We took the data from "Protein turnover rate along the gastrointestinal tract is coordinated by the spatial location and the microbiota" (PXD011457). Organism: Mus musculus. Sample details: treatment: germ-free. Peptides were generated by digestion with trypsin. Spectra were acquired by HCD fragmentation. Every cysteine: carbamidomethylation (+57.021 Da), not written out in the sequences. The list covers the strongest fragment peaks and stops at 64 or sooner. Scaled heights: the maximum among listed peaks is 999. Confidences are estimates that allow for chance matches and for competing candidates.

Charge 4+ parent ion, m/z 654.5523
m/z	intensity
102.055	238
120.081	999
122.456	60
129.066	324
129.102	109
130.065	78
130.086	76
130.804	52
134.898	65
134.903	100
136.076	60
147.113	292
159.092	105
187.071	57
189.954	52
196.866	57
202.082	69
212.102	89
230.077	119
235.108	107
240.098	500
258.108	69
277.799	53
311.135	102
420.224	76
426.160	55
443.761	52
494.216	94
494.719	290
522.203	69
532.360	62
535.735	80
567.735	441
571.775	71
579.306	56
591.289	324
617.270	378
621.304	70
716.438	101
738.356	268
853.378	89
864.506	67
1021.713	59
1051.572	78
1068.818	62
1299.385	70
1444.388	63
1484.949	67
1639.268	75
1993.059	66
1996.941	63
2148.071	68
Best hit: NDFTTRDHM(+15.99)VVTSELDFGNSWK
ID confidence: very likely
Explained intensity: 51%; From protein: Mucin-2 (Muc2, Q80Z19); Species: Mus musculus; Residues the ladder does not order: N1-D2, F3-H8, V11-L15, G18-N19, S20-W21
Interpreted peaks: {"imm. E": 102.055, "imm. F": 120.081, "y1-H2O": 129.102, "y1-NH3": 130.086, "y1": 147.113, "imm. W": 159.092, "a2": 202.082, "b2": 230.077, "y3": 420.224, "b8^2+": 494.216, "b9^2+": 567.735, "y5": 591.289, "b10^2+": 617.270, "y6": 738.356, "y7": 853.378}